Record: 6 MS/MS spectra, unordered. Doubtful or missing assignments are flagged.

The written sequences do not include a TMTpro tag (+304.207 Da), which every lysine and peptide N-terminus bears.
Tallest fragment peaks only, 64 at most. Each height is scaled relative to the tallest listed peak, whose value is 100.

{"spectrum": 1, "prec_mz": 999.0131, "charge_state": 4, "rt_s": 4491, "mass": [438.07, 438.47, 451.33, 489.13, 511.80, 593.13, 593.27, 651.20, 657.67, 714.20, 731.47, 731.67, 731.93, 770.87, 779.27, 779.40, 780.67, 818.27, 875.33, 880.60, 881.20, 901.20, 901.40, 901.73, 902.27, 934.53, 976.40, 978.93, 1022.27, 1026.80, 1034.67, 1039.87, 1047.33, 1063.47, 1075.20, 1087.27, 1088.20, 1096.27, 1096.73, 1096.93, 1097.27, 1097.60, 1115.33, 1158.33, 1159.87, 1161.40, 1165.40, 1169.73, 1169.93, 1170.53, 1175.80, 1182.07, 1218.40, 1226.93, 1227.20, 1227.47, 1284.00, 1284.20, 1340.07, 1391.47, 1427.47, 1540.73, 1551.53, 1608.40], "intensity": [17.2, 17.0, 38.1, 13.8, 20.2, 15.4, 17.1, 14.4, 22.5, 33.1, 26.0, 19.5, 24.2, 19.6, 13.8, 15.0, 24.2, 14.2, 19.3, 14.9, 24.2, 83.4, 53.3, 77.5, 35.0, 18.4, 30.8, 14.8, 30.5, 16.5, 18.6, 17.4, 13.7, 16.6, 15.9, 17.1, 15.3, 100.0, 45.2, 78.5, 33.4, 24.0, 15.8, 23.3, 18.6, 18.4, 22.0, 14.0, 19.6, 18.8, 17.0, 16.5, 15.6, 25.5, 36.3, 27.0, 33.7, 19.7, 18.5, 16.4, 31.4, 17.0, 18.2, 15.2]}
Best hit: EQQNAFYEILNM(ox)PNLNEEQRN(deam)GFIQSLK [uncertain, 60%]; or EQQNAFYEILNM(ox)PNLNEEQRNGFIQ(deam)SLK [outside chance, 20%]; or EQQNAFYEILNM(ox)PNLN(deam)EEQRNGFIQSLK [outside chance, 5%]
The peaks do not settle the modification site.
Organism: Staphylococcus aureus
Precursor neutral mass: 3992.023 Da
Interpreted peaks, taking the likeliest candidate:
y(1) 451.33
y(3) 651.20
y(16)^3+ 731.47
y(4) 779.40
y(17)^3+ 780.67
b(5) 875.33
b(12)^2+ 901.40
y(13)^2+ 934.53
b(6) 1022.27
b(15)^2+ 1063.47
y(16)^2+ 1096.93
y(17)^2+ 1169.93
y(18)^2+ 1227.20
y(19)^2+ 1284.00
y(20)^2+ 1340.07
b(20)^2+ 1391.47
b(9) 1427.47
b(10) 1540.73

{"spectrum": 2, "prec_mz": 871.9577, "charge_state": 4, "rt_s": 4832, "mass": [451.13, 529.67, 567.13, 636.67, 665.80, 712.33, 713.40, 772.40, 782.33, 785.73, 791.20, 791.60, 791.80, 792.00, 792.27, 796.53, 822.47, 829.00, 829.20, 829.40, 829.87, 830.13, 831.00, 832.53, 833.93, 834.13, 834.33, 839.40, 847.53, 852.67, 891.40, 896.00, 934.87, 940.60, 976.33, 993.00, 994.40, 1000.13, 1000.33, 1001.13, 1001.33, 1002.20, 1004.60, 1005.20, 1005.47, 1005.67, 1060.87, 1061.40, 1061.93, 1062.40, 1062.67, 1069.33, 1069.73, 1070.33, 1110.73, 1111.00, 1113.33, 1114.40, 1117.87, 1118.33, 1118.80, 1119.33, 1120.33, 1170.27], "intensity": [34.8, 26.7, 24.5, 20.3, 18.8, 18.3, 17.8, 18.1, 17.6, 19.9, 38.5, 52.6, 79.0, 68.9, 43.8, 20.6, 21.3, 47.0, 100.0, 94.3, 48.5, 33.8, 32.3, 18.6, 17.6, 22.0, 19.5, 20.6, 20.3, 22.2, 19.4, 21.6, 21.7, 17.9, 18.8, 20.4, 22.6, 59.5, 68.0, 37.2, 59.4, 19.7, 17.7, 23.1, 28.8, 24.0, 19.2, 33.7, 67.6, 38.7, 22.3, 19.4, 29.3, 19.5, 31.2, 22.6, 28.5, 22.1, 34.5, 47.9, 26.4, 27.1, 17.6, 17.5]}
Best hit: unidentified
Precursor neutral mass: 3483.802 Da

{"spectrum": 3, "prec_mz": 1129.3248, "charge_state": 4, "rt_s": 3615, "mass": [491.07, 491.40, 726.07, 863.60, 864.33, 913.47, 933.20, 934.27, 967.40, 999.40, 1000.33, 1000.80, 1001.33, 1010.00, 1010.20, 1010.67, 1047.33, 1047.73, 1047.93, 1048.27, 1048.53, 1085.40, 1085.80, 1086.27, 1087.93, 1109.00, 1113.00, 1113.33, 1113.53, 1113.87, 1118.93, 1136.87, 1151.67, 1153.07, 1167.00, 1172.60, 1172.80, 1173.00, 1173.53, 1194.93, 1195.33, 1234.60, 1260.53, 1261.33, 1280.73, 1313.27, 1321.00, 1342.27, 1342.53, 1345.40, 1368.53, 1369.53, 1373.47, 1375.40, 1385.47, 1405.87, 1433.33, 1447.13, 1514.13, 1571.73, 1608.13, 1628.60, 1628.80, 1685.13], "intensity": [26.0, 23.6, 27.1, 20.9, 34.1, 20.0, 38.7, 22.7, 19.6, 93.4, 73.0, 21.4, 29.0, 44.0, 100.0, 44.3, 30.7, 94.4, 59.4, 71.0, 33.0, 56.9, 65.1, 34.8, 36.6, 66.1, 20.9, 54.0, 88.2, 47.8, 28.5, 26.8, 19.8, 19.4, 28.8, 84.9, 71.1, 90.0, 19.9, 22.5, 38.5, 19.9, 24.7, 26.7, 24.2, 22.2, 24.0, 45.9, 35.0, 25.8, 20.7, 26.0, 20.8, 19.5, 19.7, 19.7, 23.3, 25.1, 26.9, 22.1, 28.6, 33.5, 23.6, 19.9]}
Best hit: ADAQQN(deam)KFN(deam)KDQQSAFYEILNM(ox)PNLNEEQR [outside chance, 15%]; or ADAQQN(deam)KFNKDQQ(deam)SAFYEILNM(ox)PNLNEEQR [outside chance, 10%]; or ADAQQ(deam)N(deam)KFNKDQQSAFYEILNM(ox)PNLNEEQR [outside chance, 5%]; or ADAQ(deam)QN(deam)KFNKDQQSAFYEILNM(ox)PNLNEEQR [outside chance, 5%]
The peaks do not settle the modification site.
Precursor neutral mass: 4513.270 Da
Interpreted peaks, taking the likeliest candidate:
b(2) 491.40
b(17)^3+ 967.40
y(8) 999.40
y(8) isotope 1000.33
b(18)^3+ 1010.20
b(19)^3+ 1048.27
b(20)^3+ 1085.80
b(22)^3+ 1173.00
y(24)^3+ 1194.93
y(10) 1260.53
b(25)^3+ 1280.73
y(28)^3+ 1342.27
b(16)^2+ 1368.53
y(11) 1373.47
b(19)^2+ 1571.73
b(21)^2+ 1685.13

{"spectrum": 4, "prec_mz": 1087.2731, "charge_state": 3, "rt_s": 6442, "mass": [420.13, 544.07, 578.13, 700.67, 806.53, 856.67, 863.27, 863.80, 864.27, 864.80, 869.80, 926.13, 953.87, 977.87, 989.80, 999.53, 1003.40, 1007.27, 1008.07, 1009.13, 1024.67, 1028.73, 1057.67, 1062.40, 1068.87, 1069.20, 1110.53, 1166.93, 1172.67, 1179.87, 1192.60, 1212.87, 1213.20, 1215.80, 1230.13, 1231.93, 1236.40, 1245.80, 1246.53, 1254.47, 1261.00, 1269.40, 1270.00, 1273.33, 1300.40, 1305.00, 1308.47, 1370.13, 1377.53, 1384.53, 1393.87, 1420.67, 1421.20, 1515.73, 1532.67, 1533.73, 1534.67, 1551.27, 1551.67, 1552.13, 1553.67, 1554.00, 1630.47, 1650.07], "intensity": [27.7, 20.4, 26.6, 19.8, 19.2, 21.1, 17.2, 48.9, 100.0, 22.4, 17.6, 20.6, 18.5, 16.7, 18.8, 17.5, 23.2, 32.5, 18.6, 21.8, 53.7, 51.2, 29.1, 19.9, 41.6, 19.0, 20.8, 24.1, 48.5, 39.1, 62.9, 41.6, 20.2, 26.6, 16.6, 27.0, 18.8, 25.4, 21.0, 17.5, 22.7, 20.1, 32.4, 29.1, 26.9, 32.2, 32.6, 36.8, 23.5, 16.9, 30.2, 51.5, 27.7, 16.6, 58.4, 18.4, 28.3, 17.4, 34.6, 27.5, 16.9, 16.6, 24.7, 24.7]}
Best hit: no confident match
Precursor neutral mass: 3258.797 Da

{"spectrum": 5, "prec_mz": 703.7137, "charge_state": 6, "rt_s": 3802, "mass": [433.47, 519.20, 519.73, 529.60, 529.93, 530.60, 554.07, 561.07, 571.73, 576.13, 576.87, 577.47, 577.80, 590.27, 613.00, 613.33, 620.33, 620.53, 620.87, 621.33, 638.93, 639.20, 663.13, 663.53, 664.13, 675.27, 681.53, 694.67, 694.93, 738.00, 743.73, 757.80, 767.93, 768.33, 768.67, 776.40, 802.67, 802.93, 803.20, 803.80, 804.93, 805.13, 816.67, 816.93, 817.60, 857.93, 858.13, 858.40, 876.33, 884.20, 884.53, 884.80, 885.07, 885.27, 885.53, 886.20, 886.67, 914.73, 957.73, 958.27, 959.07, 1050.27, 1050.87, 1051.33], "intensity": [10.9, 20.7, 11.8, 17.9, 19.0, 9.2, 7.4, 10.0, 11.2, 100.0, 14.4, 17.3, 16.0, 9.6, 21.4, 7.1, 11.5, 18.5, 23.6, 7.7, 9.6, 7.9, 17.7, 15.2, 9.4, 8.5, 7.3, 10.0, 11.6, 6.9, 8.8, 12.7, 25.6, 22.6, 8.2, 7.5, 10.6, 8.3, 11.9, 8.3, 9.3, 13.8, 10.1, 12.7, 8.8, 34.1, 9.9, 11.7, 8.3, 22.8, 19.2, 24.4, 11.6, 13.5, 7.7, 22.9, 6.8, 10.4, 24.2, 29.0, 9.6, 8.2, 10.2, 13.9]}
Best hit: ADNKFNKEQQNAFYEILHLPNLNEEQR isolated at M+2 [probable, 95%]
Chemical formula: C169[13C]21H295N45[15N]6O56
Cleavages seen: 6 of 26
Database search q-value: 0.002
Organism: Staphylococcus aureus
Precursor neutral mass: 4216.239 Da (M+2 peak)
Residues the ladder does not order: A1-Q10, N11-A12, E15-L22, E24-R27
Interpreted peaks:
y(4) 561.07
y(15)^3+ 639.20
y(5) 675.27
y(13)^2+ 803.20
y(14)^2+ 884.80
y(15)^2+ 958.27
y(17)^2+ 1050.87

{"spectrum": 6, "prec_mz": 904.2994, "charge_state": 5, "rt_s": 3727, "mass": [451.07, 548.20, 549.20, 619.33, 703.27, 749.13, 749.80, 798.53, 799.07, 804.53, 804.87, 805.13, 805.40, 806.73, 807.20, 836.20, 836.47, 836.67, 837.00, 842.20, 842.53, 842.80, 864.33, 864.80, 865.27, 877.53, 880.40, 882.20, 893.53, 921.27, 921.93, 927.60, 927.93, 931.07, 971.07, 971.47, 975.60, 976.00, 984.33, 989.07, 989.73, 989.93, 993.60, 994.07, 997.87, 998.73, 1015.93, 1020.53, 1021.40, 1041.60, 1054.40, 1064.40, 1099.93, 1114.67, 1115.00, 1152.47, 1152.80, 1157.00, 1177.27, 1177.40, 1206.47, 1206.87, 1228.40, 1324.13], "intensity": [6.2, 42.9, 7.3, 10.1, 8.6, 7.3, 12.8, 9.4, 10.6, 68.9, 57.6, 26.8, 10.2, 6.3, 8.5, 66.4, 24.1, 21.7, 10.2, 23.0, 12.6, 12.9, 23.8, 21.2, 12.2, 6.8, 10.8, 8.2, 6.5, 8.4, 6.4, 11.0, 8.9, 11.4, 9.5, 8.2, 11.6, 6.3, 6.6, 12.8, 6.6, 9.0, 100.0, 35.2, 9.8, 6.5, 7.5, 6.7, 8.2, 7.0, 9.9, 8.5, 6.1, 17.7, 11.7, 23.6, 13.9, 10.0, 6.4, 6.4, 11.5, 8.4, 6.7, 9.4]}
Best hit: N(deam)GFIQSLKDDPSQSANVLGEAQKLNDSQAPK [uncertain, 55%]; or NGFIQSLKDDPSQSANVLGEAQKLN(deam)DSQAPK [outside chance, 15%]; or NGFIQ(deam)SLKDDPSQSANVLGEAQKLNDSQAPK [outside chance, 10%]; or NGFIQSLKDDPSQSANVLGEAQKLNDSQ(deam)APK [outside chance, 10%]
The peaks do not settle the modification site.
Organism: Staphylococcus aureus
Precursor neutral mass: 4516.461 Da
Interpreted peaks, taking the likeliest candidate:
y(2) 548.20
y(2) isotope 549.20
y(3) 619.33
y(9)^2+ 804.87
b(9)^2+ 807.20
b(10)^2+ 864.80
y(21)^3+ 931.07
b(13)^2+ 1020.53
y(14)^2+ 1054.40
b(14)^2+ 1064.40
b(15)^2+ 1099.93
b(24)^3+ or y(16)-17^2+ 1152.47
b(16)^2+ 1157.00
b(17)^2+ 1206.47

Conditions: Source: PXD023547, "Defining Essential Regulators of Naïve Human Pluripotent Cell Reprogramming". Material from Homo sapiens was analysed. The study identifies regulators of human primed-to-naïve pluripotent stem cell reprogramming using a genome-wide CRISPR screen. The mass spectrometry part uses qPLEX-RIME to compare chromatin-bound interactors of the PRC1.3 subunit PCGF3 in primed cells, primed cells after 48 hours in 5i/L/A reprogramming medium, naïve cells and primed cells lacking PCGF3/5, multiplexed with TMT 16-plex. Dual cross-linking (DSG, formaldehyde), feeder depletion, nuclear chromatin sonication, anti-PCGF3+5 immunoprecipitation, on-bead trypsin digestion, TMT 16-plex labelling (qPLEX-RIME), Orbitrap Fusion Lumos LC-MS/MS; processed in Proteome Discoverer. Sample conditions: material: pluripotent stem cell chromatin; extract: anti-PCGF3+5 chromatin immunoprecipitation (RIME). The proteins underwent trypsin digestion. Fragmentation by CID; spectra measured on Orbitrap Fusion Lumos. MS2 resolution: low (0.5 m/z tolerance).